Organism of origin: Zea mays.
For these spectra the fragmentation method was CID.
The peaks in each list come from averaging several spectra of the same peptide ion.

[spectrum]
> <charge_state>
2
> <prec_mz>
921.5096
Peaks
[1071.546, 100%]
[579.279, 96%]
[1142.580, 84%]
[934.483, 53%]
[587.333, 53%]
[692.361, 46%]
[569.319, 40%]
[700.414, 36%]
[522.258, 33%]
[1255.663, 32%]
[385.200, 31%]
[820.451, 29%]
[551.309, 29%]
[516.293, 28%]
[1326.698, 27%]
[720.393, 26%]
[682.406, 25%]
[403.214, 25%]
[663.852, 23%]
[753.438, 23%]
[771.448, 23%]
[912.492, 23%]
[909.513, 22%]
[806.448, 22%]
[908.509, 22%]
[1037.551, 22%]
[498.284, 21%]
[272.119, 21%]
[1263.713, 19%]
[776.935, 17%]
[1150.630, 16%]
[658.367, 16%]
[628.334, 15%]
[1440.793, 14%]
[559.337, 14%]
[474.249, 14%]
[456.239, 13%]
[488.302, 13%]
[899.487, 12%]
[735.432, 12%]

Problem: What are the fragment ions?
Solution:
522.258,y_4
579.279,y_5
692.361,y_6
934.483,y_8
1071.546,y_9
1142.580,y_10
1255.663,y_11
628.334,y_11++
1326.698,y_12
663.852,y_12++
720.393,y_13++
776.935,y_14++
820.451,y_15++
403.214,b_4
516.293,b_5
587.333,b_6
700.414,b_7
771.448,b_8
908.509,b_9
1037.551,b_10
1150.630,b_11
1263.713,b_12
272.119,b_3-H2O
385.200,b_4-H2O
498.284,b_5-H2O
569.319,b_6-H2O
682.406,b_7-H2O
753.438,b_8-H2O
488.302,a_5
559.337,a_6
912.492,p-H2O++
909.513,b_9 isotope

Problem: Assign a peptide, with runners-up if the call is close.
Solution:
#1 TTSILALAHELLGPSYR 99%

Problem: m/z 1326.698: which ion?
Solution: The peak at m/z 1326.698 comes from y_12, that is, the last 12 residues (ALAHELLGPSYR), charge 1+.

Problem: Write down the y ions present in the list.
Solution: y4, y5, y6, y8, y9, y10, y11, y12, y13, y14 and y15.

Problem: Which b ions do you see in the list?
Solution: b4, b5, b6, b7, b8, b9, b10, b11 and b12.

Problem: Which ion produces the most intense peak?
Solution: The signal at m/z 1071.546 corresponds to y_9, namely the last 9 residues (HELLGPSYR), charge 1+.